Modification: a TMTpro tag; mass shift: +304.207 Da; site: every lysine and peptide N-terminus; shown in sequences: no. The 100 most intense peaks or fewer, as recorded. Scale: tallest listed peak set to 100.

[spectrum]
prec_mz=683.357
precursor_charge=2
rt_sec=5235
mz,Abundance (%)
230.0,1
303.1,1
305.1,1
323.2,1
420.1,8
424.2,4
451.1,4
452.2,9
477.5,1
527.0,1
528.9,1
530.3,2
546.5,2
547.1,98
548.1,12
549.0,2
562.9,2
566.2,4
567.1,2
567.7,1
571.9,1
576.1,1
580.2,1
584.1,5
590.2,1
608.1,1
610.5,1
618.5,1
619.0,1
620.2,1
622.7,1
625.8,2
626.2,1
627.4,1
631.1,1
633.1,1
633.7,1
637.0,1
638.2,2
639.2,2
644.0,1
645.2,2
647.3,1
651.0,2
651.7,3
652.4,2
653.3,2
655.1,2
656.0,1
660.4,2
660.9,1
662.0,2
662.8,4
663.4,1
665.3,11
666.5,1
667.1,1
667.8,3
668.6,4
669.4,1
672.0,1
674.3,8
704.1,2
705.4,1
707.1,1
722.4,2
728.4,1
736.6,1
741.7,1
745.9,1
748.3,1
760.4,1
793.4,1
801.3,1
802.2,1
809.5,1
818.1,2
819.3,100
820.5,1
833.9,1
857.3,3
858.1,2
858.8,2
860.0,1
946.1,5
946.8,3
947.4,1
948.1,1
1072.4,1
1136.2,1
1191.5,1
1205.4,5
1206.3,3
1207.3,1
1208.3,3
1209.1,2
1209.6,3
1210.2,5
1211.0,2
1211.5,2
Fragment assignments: 420.1 = b1 | 530.3 = y5-NH3 | 547.1 = y5 | 548.1 = y5 isotope | 645.2 = y6-NH3 | 674.3 = precursor-H2O^2 | 704.1 = b4 | 819.3 = b5
Proposed sequence: DNGIDPFGAR
Probability correct: 70%

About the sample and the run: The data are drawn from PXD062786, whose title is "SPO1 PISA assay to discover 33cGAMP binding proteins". The biological source of the sample is Bacillus phage SPO1. The protein sample was treated with trypsin for digestion. The spectra come from Orbitrap Eclipse, and fragmentation was by CID. MS2 resolution: low (0.5 m/z tolerance).